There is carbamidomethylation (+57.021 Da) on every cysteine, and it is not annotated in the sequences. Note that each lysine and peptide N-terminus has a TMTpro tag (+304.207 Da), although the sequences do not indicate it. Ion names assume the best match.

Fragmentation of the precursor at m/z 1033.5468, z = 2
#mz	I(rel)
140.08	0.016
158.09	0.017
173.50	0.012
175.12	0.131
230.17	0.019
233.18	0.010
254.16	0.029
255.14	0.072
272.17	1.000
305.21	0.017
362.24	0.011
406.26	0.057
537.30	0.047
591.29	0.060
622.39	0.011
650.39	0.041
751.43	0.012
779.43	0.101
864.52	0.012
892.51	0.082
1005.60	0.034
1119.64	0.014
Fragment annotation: 175.12 y1 +R | 272.17 y2 +P | 591.29 y5 +GFD | 406.26 b1 +T | 537.30 b2 +M | 650.39 b3 +L | 779.43 b4 +E | 892.51 b5 +L | 1005.60 b6 +I | 1119.64 b7 +N | 158.09 y1-NH3 | 254.16 y2-H2O | 255.14 y2-NH3 | 622.39 a3 | 751.43 a4 | 864.52 a5 | 305.21 cleaved tag
Sequences that fit:
1. TMLELINQLDGFDPR	very high, 99%
Elemental formula: C85[13C]7H149N21[15N]2O28S
Mass error: -2.3 ppm
Explained intensity: 96%
Backbone bonds with an ion: 10 of 14
Protein: 26S proteasome regulatory subunit 7 (Psmc2, Q63347)
Location: 298-312
Protein's organism: Rattus norvegicus
Residues the ladder does not order: Q8-D10, G11-D13

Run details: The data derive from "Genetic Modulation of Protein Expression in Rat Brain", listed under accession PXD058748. Sample source (organism): Rattus norvegicus. For digestion, trypsin was used. The spectra come from Orbitrap Fusion, and fragmentation was by HCD.